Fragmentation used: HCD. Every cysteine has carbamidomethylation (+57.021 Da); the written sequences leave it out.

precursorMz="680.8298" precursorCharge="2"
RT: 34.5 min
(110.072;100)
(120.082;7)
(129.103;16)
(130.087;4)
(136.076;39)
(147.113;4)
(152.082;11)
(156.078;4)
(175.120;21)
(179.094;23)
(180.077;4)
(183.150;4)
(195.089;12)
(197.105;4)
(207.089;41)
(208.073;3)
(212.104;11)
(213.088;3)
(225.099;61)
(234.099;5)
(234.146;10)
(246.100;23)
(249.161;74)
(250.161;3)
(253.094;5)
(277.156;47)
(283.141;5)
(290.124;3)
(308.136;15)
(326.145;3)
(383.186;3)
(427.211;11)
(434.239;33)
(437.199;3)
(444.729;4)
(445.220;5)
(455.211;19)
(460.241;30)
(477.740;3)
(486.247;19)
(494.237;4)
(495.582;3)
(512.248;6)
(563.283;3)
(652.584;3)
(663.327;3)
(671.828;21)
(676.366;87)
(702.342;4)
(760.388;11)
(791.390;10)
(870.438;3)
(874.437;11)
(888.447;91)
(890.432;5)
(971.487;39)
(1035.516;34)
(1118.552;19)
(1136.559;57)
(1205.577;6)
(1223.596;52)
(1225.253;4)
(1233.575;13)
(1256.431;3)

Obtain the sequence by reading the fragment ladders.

Charge 2+ and m/z 680.8298 put the neutral mass of the precursor at 1359.645 Da.

y ions: C-terminus first, starting mass water plus a proton (19.018):
y1 175.120: +156.102 = R
y? 434.239: +259.119 = a gap (could be C(+57.02) + V, or K + M, or M + Q, in either order)
y? 563.283: +129.044 = E
y? 676.366: +113.083 = L/I
y? 791.390: +115.024 = D
y? 888.447: +97.057 = P
y? 1035.516: +147.069 = F
y? 1136.559: +101.043 = T
y? 1223.596: +87.037 = S
What is left from the last y ion to MH+: 137.06 = H

b ladder, starting at 1.007 for a proton, read from the N-terminus:
b2 225.099: +224.092 = a gap (could be H + S, in either order)
b3 326.145: +101.046 = T

So far the sequence reads HSTFPDLE{259.119}R, with masses in place of the unread parts. L is written for L/I.

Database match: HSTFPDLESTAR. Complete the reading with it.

The gap of 259.119 is STA, calculated 259.117.
Peptide mass: 1359.642 Da (calculated).

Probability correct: 99%
Assignments: Imm-H (110.07), Imm-F (120.08), y1 (175.12), a2 (197.11), b2-18 (207.09), internal PD (213.09), b2 (225.10), b3-18 (308.14), b3 (326.15), y4 (434.24), y8^2 (444.73), b4-18 (455.21), y5 (563.28), precursor-18^2 (671.83), y6 (676.37), y7 (791.39), y8-18 (870.44), y8 (888.45), y9 (1035.52), y10-18 (1118.55), y10 (1136.56), y11-18 (1205.58), y11 (1223.60)